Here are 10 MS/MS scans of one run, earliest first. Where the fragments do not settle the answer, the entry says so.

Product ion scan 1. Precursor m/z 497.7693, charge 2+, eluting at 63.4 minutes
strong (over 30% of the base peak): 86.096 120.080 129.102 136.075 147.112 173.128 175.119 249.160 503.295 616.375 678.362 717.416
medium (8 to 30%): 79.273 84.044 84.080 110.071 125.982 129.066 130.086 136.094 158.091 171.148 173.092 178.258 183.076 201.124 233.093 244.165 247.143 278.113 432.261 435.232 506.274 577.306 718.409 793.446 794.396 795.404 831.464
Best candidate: YNTILTNR
Confidence in the match: 0.75
Alternatives: YNTLAAVSR, 0.15
The evidence is split between these peptides.
Observed mass: 993.524 Da
Marked peaks, taking the likeliest candidate:
136.075 → Imm-Y
86.096 → Imm-L/I
717.416 → y6
503.295 → y4
175.119 → y1
616.375 → y5
278.113 → b2
831.464 → y7
158.091 → y1-NH3

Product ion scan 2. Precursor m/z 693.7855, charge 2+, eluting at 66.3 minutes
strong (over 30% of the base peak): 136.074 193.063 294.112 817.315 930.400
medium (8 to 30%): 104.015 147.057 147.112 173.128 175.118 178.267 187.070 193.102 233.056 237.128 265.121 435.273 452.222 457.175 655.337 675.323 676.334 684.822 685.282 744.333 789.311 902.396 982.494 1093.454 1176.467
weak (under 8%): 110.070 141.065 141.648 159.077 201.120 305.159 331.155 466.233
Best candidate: ADYESHNLYTC[+71.0371]
Confidence in the match: 0.75
Observed mass: 1385.556 Da
Marked peaks:
193.063 → y1
294.112 → y2
930.400 → b8
136.074 → Imm-Y
817.315 → b7
1093.454 → b9
902.396 → a8
452.222 → int SHNL
457.175 → y3
187.070 → b2
685.282 → precursor-NH3++
789.311 → a7
110.070 → Imm-H
159.077 → a2

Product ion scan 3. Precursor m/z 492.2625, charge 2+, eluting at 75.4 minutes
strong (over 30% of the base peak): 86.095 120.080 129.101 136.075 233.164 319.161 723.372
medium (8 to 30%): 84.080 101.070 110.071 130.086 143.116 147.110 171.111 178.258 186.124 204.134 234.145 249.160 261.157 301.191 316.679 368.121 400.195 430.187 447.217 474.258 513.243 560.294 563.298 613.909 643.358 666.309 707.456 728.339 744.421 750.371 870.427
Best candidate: IFYIQN(+0.98)GK
Confidence in the match: 0.99
Molecular formula: C47H70N10O13
Observed mass: 982.510 Da
Marked peaks:
233.164 → a2
86.095 → Imm-L/I
723.372 → y6
129.101 → y1-H2O
136.075 → Imm-Y
120.080 → Imm-F
319.161 → y3
261.157 → b2
870.427 → y7
84.080 → Imm-K-NH3
560.294 → y5
147.110 → y1
430.187 → y4-NH3
447.217 → y4
130.086 → y1-NH3
186.124 → y2-H2O
101.070 → Imm-Q
204.134 → y2

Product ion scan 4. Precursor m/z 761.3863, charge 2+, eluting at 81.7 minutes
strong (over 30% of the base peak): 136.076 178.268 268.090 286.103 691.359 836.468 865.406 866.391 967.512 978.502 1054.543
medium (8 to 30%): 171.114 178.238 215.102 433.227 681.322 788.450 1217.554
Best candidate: DVINTIC[+71.0371]SENTLK selected as M+1
Confidence in the match: 0.90
Observed mass: 1520.758 Da (M+1 peak)
Marked peaks:
865.406 → y7
691.359 → y6
978.502 → y8
215.102 → b2

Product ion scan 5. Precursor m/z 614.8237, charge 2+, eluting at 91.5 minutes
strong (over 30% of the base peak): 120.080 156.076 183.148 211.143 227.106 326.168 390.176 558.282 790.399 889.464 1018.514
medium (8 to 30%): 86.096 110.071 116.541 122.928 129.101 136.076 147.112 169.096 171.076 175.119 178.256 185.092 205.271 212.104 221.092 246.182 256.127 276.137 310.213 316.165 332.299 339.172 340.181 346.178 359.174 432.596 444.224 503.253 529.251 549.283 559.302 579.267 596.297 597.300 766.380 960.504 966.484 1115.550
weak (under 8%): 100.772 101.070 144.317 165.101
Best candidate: LPEVC[+71.0371]ILYAH
Confidence in the match: 0.90
Observed mass: 1227.633 Da
Marked peaks:
558.282 → y9++
156.076 → y1
790.399 → y6
889.464 → y7
211.143 → b2
183.148 → a2
390.176 → y3
326.168 → int PEV
1018.514 → y8
136.076 → Imm-Y
86.096 → Imm-L/I
503.253 → y4
340.181 → b3
1115.550 → y9
110.071 → Imm-H
549.283 → y9-H2O++

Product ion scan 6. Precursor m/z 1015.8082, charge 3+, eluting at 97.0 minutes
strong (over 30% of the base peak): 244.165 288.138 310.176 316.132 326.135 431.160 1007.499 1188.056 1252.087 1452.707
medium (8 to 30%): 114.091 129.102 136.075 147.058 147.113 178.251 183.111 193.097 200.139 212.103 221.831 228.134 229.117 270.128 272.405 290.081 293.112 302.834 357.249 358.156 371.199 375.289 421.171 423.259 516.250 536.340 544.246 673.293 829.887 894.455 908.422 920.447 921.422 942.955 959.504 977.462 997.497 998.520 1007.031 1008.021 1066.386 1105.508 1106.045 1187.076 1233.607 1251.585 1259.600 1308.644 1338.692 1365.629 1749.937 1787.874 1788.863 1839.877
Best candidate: [+42.0106]-VC[+71.0371]DIEYEQLC[+71.0371]NVDSKDINEDILYK
Confidence in the match: 0.40
Observed mass: 3044.403 Da
Marked peaks:
431.160 → b3
1252.087 → y20++ isotope
310.176 → y2
1452.707 → y12
316.132 → b2
288.138 → a2
423.259 → y3
544.246 → b4
1251.585 → y20++
114.091 → a1
1187.076 → y19++
920.447 → y15++
536.340 → y4
516.250 → a4
1365.629 → y22++
673.293 → b5
894.455 → y7
147.113 → y1
1839.877 → y15
129.102 → y1-H2O
421.171 → int YEQ
136.075 → Imm-Y

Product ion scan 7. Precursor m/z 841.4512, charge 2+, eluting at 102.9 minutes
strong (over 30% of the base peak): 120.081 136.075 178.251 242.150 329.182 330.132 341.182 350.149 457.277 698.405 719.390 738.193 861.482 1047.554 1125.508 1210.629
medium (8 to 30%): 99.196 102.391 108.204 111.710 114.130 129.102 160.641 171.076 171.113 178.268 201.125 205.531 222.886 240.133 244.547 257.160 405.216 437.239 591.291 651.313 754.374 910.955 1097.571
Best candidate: AVAYWKTLKTDEGAK selected as M+1
Confidence in the match: 0.55
Alternatives: GITSLYWYLQRPGK, 0.20
The evidence is split between these peptides.
Observed mass: 1680.888 Da (M+1 peak)
Marked peaks, taking the likeliest candidate:
861.482 → y8
136.075 → Imm-Y
719.390 → b6
242.150 → b3
257.160 → y3-H2O
591.291 → b5
171.113 → b2
405.216 → b4
201.125 → y2-NH3
129.102 → y1-H2O

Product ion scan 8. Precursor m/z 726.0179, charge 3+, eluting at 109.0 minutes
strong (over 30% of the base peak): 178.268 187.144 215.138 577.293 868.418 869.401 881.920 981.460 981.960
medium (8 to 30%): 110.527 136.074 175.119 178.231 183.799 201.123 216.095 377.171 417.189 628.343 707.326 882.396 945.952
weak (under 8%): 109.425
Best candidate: TLAQDLEDLSTVYQTVSDR and a sodium ion in place of a proton (+21.982 Da), position not fixed by the fragments
Confidence in the match: 0.40
Observed mass: 2175.032 Da
Marked peaks:
981.960 → y17++ isotope
981.460 → y17++
187.144 → a2
868.418 → y7
577.293 → y5
881.920 → y15++
215.138 → b2
945.952 → y16++
175.119 → y1
136.074 → Imm-Y
201.123 → int LS
377.171 → y3

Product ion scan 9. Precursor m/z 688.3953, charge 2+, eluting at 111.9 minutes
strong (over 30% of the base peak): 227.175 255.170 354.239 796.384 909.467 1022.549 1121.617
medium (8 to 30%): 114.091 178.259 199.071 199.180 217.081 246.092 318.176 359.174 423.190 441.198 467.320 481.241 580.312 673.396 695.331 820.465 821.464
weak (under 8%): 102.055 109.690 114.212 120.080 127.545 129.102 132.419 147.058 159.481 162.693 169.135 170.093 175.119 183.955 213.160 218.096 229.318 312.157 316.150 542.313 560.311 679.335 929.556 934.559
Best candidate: (+42.01)-VIVILTDVYGNK
Confidence in the match: 0.80
Observed mass: 1374.776 Da
Marked peaks:
227.175 → a2
255.170 → b2
1121.617 → y10
1022.549 → y9
909.467 → y8
354.239 → b3
796.384 → y7
481.241 → y4
580.312 → y5
114.091 → a1
318.176 → y3
199.071 → int TD-H2O
695.331 → y6
467.320 → b4
217.081 → int TD
316.150 → int TDV
129.102 → y1-H2O
213.160 → int IV

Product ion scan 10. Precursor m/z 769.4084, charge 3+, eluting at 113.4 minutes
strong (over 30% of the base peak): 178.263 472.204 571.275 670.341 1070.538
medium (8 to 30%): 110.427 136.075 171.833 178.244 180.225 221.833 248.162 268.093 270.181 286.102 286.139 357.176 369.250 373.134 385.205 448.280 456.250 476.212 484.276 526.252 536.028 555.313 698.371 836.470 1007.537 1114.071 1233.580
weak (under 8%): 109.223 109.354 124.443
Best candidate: LELAQKLHENYEKMESITK selected as M+2
Confidence in the match: 0.45
Alternatives: AVGEEALLQHVLSVNEEGQKR, 0.10
The evidence is split between these peptides.
Observed mass: 2305.203 Da (M+2 peak)
Marked peaks, taking the likeliest candidate:
670.341 → b11++
1070.538 → b18-H2O++
836.470 → y7
248.162 → y2
136.075 → Imm-Y
448.280 → y4
555.313 → b5

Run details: The sample: organism: Saccharomyces cerevisiae. Enzymatic digestion was performed using trypsin. Tandem mass spectra were obtained by HCD.